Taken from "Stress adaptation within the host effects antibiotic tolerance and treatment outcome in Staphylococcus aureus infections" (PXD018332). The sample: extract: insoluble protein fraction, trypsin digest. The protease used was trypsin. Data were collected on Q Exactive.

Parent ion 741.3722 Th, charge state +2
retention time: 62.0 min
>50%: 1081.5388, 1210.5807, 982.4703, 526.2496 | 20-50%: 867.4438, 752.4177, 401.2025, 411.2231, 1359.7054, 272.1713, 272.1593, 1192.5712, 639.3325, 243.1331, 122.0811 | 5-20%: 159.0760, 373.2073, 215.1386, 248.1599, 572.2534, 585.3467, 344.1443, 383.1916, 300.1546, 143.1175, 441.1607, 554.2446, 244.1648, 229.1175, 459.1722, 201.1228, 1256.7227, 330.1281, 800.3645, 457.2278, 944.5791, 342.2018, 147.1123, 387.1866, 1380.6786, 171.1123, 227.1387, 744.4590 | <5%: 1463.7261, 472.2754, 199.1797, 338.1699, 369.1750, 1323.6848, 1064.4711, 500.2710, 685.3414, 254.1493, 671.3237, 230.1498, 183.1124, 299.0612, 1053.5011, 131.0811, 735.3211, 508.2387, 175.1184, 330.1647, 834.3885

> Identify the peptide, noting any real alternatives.
TGIEVDDLIDYTK
Confidence in the match: very strong

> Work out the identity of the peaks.
1081.5388 y9, 1210.5807 y10, 982.4703 y8, 526.2496 y4, 867.4438 y7, 752.4177 y6, 401.2025 b4, 411.2231 y3, 272.1593 b3, 1192.5712 y10-H2O, 639.3325 y5, 243.1331 internal IE, 159.0760 b2, 373.2073 a4, 215.1386 internal IE-CO, 248.1599 y2, 344.1443 internal EVD, 383.1916 b4-H2O, 300.1546 internal GIE, 143.1175 internal GI-CO, 244.1648 a3, 229.1175 internal EV, 459.1722 internal EVDD, 201.1228 internal EV-CO, 330.1281 internal VDD, 457.2278 internal IEVD, 342.2018 internal IEV, 147.1123 y1, 1380.6786 y12, 171.1123 internal GI, 472.2754 a5, 500.2710 b5, 254.1493 b3-H2O, 230.1498 y2-H2O, 1053.5011 b10-H2O, 131.0811 a2, 508.2387 y4-H2O

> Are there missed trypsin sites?
No missed cleavages.

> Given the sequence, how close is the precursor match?
Calculated m/z: 741.3721; error: +0.1 ppm.

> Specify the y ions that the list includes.
y1, y2, y3, y4, y5, y6, y7, y8, y9, y10 and y12.